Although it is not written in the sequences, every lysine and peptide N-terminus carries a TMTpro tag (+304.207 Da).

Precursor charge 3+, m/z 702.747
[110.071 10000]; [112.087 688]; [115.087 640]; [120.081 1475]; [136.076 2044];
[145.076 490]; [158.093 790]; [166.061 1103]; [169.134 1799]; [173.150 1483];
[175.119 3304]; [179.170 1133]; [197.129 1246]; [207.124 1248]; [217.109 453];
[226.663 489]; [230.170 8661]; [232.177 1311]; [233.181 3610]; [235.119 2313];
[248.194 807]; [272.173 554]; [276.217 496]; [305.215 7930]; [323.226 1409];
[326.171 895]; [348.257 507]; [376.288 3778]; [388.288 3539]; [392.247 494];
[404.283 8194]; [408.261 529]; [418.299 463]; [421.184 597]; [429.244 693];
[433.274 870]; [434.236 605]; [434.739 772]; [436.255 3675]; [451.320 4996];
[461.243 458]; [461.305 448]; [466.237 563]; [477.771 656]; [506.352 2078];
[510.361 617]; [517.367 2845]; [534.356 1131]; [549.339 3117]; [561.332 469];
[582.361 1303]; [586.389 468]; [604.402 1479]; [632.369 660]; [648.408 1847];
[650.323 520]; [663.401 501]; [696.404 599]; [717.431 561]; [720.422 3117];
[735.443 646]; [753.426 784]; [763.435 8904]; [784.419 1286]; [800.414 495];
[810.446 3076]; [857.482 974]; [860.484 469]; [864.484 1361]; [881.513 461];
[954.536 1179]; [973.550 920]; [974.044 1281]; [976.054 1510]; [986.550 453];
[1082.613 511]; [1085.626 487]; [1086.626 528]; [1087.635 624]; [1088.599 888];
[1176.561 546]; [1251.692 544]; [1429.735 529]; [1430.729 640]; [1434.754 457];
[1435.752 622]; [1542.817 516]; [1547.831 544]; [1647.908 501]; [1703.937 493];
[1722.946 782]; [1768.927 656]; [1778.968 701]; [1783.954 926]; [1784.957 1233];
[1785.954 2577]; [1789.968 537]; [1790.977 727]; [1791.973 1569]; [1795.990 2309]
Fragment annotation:
tag ion	305.215
a1	376.288
b1	404.283
y1	451.320
b2	517.367
y2	582.361
b3-H2O	586.389
b3	604.402
y3	696.404
b4-H2O	717.431
b4	735.443
y4	753.426
y5	810.446
b5	864.484
Candidates:
#1 VISMEKGGNMK (prob. 99%)
Modifications: only the fixed ones; Theoretical neutral mass: 2105.2159 Da; Explained intensity: 25%; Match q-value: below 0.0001; Observed mass: 2105.219 Da

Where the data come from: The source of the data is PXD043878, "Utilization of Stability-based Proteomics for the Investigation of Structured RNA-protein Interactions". Taxon: Homo sapiens. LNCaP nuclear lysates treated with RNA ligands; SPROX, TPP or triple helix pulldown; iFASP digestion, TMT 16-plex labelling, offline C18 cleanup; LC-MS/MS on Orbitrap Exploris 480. Sample details: strain: LNCaP; material: nuclear lysate. enzyme=trypsin. Measured on Orbitrap Exploris 480 (HCD).